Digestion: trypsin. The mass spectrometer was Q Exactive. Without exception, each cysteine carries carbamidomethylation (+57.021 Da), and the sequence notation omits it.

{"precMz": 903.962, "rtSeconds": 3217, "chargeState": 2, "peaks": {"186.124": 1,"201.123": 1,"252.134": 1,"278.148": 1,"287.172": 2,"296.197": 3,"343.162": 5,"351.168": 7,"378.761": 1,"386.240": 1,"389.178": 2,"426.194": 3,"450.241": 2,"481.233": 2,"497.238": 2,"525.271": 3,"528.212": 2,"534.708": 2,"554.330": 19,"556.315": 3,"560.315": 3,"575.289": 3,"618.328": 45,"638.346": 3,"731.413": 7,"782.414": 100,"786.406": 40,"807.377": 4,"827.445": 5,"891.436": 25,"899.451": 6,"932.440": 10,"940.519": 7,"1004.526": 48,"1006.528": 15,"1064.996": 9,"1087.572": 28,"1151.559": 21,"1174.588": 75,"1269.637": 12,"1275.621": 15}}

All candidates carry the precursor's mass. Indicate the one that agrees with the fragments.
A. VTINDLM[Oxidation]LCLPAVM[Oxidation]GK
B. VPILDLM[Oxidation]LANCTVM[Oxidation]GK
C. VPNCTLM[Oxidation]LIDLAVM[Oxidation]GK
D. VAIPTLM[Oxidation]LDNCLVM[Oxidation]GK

Option A.

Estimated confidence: 0.99
Peak annotations:
- 1004.526: y9
- 618.328: y6
- 891.436: y8
- 1151.559: y10
- 554.330: y6-CH4SO
- 1269.637: b11-NH3
- 351.168: y3
- 731.413: y7
- 899.451: b8-NH3
- 827.445: y8-CH4SO
- 343.162: int IND
- 638.346: b6-H2O
- 296.197: b3-H2O
- 525.271: b5-H2O
- 450.241: y4
- 287.172: y3-CH4SO
- 386.240: y4-CH4SO
- 201.123: b2
- 186.124: y2-H2O